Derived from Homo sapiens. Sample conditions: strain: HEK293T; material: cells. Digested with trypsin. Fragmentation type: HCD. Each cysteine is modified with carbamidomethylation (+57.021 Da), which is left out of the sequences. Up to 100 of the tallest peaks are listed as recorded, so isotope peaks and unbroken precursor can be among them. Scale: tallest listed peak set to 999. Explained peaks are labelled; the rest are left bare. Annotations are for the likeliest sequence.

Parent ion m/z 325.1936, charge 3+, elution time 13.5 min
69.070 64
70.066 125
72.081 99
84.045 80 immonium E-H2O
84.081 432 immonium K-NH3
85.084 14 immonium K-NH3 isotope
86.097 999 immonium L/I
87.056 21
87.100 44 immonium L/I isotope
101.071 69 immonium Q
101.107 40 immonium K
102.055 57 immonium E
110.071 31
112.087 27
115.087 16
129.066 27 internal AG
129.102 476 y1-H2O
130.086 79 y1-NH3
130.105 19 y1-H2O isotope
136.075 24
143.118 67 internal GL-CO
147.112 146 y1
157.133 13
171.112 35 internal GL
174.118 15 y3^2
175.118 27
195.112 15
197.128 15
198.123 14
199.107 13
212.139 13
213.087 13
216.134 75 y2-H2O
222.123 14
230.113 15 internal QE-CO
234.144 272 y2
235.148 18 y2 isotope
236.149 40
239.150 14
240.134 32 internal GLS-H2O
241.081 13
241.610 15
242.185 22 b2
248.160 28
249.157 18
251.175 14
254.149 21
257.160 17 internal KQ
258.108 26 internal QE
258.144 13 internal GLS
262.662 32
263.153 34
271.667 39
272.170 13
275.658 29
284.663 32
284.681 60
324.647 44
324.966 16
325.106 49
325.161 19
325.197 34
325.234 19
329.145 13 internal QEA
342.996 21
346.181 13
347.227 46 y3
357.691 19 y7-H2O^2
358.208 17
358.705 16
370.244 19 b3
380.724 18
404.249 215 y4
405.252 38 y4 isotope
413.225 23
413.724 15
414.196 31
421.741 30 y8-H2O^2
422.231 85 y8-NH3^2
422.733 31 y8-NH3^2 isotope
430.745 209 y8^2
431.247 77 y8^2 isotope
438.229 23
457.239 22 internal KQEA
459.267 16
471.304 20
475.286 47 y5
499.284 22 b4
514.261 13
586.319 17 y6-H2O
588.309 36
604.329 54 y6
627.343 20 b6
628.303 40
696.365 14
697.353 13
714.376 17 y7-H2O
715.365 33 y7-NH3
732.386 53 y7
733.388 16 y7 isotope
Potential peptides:
#1 IKQEAGLSK - 0.99
Mods: none
Molecular formula: C42H76N12O14
Share of listed intensity explained: 74%
Cleavages seen: 8 of 8